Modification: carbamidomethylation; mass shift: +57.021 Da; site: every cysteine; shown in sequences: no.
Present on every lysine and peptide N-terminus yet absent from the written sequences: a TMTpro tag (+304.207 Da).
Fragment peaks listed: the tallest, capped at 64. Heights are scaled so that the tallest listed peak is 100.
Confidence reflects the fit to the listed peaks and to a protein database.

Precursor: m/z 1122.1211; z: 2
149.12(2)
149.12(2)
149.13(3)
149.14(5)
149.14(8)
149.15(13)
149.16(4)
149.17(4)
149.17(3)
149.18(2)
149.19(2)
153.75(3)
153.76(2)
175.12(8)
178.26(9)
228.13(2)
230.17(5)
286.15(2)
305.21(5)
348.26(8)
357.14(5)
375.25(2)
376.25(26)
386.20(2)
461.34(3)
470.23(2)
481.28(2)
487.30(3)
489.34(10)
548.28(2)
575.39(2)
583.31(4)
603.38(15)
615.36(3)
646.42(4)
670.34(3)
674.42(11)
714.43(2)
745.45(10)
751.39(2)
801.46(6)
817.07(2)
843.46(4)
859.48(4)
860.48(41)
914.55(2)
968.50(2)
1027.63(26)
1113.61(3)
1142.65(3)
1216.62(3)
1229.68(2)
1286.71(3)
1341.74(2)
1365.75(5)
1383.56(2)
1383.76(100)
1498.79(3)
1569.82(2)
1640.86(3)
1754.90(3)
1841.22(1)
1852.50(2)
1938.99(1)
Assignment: ALNAADPGSDLLSVQALQR
How sure: 99%
Other contenders: nothing close
Chemical formula: C90[13C]7H164N26[15N]2O32
Error: +1.5 ppm
Backbone bonds with an ion: 16 of 18
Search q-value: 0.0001
Observed mass: 2242.228 Da
Order not shown by the fragments: A16-Q18
Explained peaks: y1 175.12; int. LN 228.13; y2-NH3 286.15; intact tag 305.21; a1 348.26; int. DPGS 357.14; b1 376.25; int. SVQA 386.20; a2 461.34; int. PGSDL 470.23; y4 487.30; b2 489.34; a3 575.39; int. PGSDLL 583.31; b3 603.38; y5 615.36; a4 646.42; b4 674.42; y6 714.43; b5 745.45; y7 801.46; b6-NH3 843.46; b6 860.48; y8 914.55; y9 1027.63; p-NH3++ 1113.61; y10 1142.65; b10 1216.62; y11 1229.68; y12 1286.71; y13-H2O 1365.75; y13 1383.76; y14 1498.79; y15 1569.82; y16 1640.86; y17 1754.90

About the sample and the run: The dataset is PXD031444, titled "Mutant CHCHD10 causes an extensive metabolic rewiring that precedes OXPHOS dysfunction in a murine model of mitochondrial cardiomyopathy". This sample is of Mus musculus origin. Recorded for this sample: material: heart. Digestion enzyme: trypsin. For these measurements the instrument was Orbitrap Fusion Lumos and fragmentation was done by HCD.